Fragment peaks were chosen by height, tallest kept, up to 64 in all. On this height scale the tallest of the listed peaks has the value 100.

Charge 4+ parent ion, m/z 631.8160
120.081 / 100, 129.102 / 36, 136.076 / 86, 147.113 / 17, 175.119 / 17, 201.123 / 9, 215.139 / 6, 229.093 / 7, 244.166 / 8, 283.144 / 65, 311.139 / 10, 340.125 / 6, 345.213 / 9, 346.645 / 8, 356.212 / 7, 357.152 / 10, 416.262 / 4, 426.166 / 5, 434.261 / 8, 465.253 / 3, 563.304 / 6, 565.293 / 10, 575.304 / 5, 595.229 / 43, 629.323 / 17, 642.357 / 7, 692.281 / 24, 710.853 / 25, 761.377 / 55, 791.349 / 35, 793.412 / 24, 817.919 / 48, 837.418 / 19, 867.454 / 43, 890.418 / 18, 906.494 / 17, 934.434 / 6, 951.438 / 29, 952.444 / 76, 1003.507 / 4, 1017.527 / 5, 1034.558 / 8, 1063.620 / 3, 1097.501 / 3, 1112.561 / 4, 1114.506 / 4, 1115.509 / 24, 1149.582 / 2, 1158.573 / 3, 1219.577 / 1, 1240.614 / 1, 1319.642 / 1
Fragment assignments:
136.08 → immonium Y
175.12 → y1+
215.14 → int. LT
346.65 → b5++
416.26 → y3+
465.25 → y7++
565.29 → y9++
595.23 → b4+
629.32 → y10++
642.36 → y5+
692.28 → b5+
710.85 → y11++
761.38 → y12++
791.35 → b6+
817.92 → y13++
867.45 → y14++
890.42 → b7+
1003.51 → b8+
1112.56 → y9-NH3+
1240.61 → y10-NH3+
Best candidate: RYC[Carbamidomethyl]DPVVLTYQAERMPEQIR (confident, 99%)
Elemental formula: C109H174N32O33S2 | Theoretical neutral mass: 2523.2362 Da | Mass error: -0.5 ppm | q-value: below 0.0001 | Precursor neutral mass: 2523.235 Da | Order taken from the database: R1-D4, A12-E13, R14-M15, P16-E17, Q18-I19

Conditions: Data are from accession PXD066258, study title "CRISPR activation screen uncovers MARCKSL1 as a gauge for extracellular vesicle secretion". The sample was sourced from Homo sapiens. Proteolysis was carried out with trypsin. These are HCD spectra.